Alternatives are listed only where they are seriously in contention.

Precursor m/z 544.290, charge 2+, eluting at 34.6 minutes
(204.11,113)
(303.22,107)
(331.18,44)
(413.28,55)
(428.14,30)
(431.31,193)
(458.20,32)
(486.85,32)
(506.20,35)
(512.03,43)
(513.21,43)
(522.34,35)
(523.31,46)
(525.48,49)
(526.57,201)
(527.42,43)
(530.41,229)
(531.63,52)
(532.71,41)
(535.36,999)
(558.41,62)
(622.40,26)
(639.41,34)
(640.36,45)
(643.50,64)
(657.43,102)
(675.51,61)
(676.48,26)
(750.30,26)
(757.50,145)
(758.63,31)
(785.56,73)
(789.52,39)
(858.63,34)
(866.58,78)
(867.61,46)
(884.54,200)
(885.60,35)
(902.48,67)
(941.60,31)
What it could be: {"DGGTNLVQVGK": "very strong"}
Mods: none | Monoisotopic mass: 1086.5669 Da | Explained intensity: 75% | Backbone bonds with an ion: 9 of 10 | Protein's organism: Clostridioides difficile | Measured neutral mass: 1086.565 Da
Annotated peaks:
ion	m/z
y2+	204.11
y4+	431.31
y5+	530.41
y6+	643.50
y7+	757.50
y8+	858.63
y10++	486.85
b4+	331.18
b6+	558.41
b7+	657.43
b8+	785.56
b9+	884.54
b10+	941.60
y4-H2O+	413.28
b5-NH3+	428.14
b7-H2O+	639.41
b7-NH3+	640.36
b9-H2O+	866.58
y3+ or a4+	303.22
prec-H2O++	535.36
y7+ M+1	758.63
b9+ M+1	885.60

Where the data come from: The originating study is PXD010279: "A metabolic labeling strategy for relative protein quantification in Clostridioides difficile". Origin (species): Clostridioides difficile 630. Conditions of this sample: strain: 630Δerm; material: cells; extract: cytosolic protein fraction; medium: brain heart infusion (BHI) complex medium; time: late exponential phase; internal standard: 15N-labelled cells grown on 15N-CDCM. Peptides were generated by digestion with trypsin. How were the spectra acquired? On LTQ Orbitrap Velos, using CID. Fragments were measured at unit resolution, so match them within 0.5 m/z.